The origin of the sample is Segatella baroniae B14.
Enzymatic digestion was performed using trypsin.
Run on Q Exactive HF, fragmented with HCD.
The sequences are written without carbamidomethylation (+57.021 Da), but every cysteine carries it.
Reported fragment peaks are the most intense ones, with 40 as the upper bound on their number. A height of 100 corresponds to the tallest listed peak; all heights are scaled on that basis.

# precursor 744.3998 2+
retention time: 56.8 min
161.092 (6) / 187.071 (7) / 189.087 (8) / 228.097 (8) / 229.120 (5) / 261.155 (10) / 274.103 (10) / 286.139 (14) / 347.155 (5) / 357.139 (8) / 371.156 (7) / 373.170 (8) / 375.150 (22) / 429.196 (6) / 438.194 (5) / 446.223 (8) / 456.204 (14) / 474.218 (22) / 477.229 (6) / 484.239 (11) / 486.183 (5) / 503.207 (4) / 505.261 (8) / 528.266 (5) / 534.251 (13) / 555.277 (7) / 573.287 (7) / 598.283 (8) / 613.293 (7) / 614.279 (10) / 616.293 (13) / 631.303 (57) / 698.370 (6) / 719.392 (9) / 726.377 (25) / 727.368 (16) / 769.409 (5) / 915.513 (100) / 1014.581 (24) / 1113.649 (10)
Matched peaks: 505.261 (y5) | 719.392 (y7) | 915.513 (y9) | 1014.581 (y10) | 1113.649 (y11) | 189.087 (b2) | 375.150 (b4) | 474.218 (b5) | 573.287 (b6) | 769.409 (b8) | 228.097 (b3-H2O) | 357.139 (b4-H2O) | 456.204 (b5-H2O) | 555.277 (b6-H2O) | 161.092 (a2) | 347.155 (a4) | 446.223 (a5) | 187.071 (internal-GE) | 229.120 (internal-EV) | 274.103 (internal-SGE) | 286.139 (internal-GEV) | 373.170 (internal-SGEV)
Possible sequences:
1) TSGEVVPVTLSEAAK, probability 90%
PTMs: none | Error: -1.9 ppm | Share of listed intensity explained: 60% | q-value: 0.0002 | From protein: Putative lipoprotein (PBR_1964, D8DWD4) | Observed mass: 1486.785 Da | Residues the ladder does not order: T1-S2, G3-E4, P7-V8, T9-L10, S11-K15